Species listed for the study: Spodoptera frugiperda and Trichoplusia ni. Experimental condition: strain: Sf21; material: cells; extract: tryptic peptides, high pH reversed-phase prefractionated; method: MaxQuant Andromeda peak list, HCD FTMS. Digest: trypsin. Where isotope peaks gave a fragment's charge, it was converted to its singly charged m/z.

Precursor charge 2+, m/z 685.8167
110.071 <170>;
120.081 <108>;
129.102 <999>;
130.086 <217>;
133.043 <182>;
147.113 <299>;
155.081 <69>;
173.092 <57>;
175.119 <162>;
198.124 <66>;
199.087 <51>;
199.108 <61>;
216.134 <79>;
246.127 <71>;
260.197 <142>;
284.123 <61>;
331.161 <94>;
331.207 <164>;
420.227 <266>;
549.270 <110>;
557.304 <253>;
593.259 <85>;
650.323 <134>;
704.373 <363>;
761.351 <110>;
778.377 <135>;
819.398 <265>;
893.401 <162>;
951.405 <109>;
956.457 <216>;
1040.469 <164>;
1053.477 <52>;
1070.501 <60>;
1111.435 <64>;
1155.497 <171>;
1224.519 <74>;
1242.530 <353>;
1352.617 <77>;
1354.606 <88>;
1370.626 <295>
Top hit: KSDFDQTEC(cam)LK 99%
PTMs: carbamidomethylation on C9
Elemental formula: C57H91N15O22S
Calculated monoisotopic mass: 1369.6184 Da
Matched intensity: 67%
Measured neutral mass: 1369.619 Da
Stretches of unproven order: none
Identified fragments:
147.113  y1+
260.197  y2+
420.227  y3+
549.270  y4+
650.323  y5+
778.377  y6+
893.401  y7+
1040.469  y8+
1155.497  y9+
1242.530  y10+
216.134  b2+
331.161  b3+
593.259  b5+
951.405  b8+
1111.435  b9+
1224.519  b10+
129.102  y1-H2O+
130.086  y1-NH3+
761.351  y6-NH3+
198.124  b2-H2O+
199.108  b2-NH3+
1370.626  p+
120.081  Imm-F
133.043  Imm-C(cam)